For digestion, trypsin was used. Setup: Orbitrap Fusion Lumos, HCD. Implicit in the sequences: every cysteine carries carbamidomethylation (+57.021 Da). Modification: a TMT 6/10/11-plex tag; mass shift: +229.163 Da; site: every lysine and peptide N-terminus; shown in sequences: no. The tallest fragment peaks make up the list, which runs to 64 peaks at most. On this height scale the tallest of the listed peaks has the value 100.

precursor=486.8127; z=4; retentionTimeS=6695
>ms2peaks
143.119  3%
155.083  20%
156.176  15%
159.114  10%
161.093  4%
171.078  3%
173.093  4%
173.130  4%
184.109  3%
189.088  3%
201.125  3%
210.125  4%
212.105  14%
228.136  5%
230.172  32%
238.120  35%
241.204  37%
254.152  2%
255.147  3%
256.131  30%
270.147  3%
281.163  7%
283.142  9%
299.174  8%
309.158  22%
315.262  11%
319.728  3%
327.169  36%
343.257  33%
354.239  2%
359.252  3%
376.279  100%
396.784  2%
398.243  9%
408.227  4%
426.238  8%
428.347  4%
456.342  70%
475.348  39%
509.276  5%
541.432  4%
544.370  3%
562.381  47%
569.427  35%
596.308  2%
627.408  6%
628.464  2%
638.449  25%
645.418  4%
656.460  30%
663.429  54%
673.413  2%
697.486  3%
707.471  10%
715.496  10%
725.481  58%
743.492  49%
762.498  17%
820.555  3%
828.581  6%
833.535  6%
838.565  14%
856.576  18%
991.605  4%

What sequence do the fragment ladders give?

The precursor sits at m/z 486.8127 with charge 4+, so the neutral mass is 1943.222 Da.

The y ions, taken from the C-terminus, build up from water plus a proton (19.018):
y1 376.279: +357.261 = K(+229.16)
y2 475.348: +99.069 = V
y3 562.381: +87.033 = S
y4 663.429: +101.048 = T
y5 762.498: +99.069 = V
y6 833.535: +71.037 = A
y8 991.605: +158.070 = a gap, perhaps A + S, or G + T
Last y ion to MH+: 952.62 = an unread stretch

Take a proton (1.007) as the start and read the b series from the N-terminus:
b1 343.257: +342.250 = L/I with the terminal +229.16
b2 456.342: +113.085 = L/I
b3 569.427: +113.085 = L/I
b4 656.460: +87.033 = S
b5 743.492: +87.032 = S
b6 856.576: +113.084 = L/I

The complement of y 991.605 lies 97.06 from b 856.576: P

Together the steps give LLLSSLP{158.070}AVTSVK, with each open stretch written as its mass. Read L as L or I.

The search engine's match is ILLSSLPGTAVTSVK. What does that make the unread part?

GT accounts for the 158.070 gap (calc. 158.069).
The peptide's calculated mass is 1943.207 Da.

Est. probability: 99%
Fragment annotation:
  376.279 y1
  456.342 b2
  725.481 b5-H2O
  663.429 y4
  743.492 b5
  562.381 y3
  475.348 y2
  327.169 internal PGTA
  569.427 b3
  238.120 internal PGT-H2O
  343.257 b1
  230.172 tag ion
  656.460 b4
  256.131 internal PGT
  638.449 b4-H2O
  155.083 internal PG
  856.576 b6
  762.498 y5
  838.565 b6-H2O
  315.262 a1
  715.496 a5
  426.238 internal PGTAV
  828.581 a6
  833.535 y6
  991.605 y8
  428.347 a2
  173.093 internal TA
  161.093 internal TS-CO
  173.130 internal LS-CO
  645.418 y4-H2O
  541.432 a3
  544.370 y3-H2O
  189.088 internal TS
  171.078 internal TS-H2O
  201.125 internal LS
  359.252 y1-NH3
  628.464 a4